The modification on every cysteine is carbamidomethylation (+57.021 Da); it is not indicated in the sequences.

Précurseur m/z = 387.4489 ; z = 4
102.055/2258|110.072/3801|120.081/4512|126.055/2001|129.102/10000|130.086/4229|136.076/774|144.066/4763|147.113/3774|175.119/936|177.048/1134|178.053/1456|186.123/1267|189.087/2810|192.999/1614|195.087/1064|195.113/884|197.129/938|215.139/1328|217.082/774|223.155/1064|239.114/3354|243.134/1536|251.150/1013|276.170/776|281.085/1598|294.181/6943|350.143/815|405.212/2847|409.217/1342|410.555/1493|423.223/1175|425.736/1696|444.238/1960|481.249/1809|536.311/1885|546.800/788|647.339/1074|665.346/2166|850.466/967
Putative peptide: DTTHLEGKELEFK, probability 99%
Molecular formula: C68H107N17O24 | Calculated mass: 1545.7675 Da | Mass error: -0.6 ppm | Matched intensity: 78% | Cleavages seen: 9 of 12 | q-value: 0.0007 | Measured neutral mass: 1545.766 Da
Fragment matches:
129.102 → y1-H2O
294.181 → y2
120.081 → Imm-F
130.086 → y1-NH3
110.072 → Imm-H
147.113 → y1
239.114 → internal-TH
405.212 → y3-H2O
189.087 → a2
102.055 → Imm-E
665.346 → y5
444.238 → y11^3
536.311 → y4
481.249 → y8-H2O^2
425.736 → y7^2
243.134 → internal-LE
410.555 → y10^3
215.139 → internal-LE-CO
186.123 → internal-GK
423.223 → y3
647.339 → y5-H2O
223.155 → internal-HL-CO
251.150 → internal-HL
850.466 → y7
546.800 → y9^2
276.170 → y2-H2O
217.082 → b2

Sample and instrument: Peptides were generated by digestion with trypsin.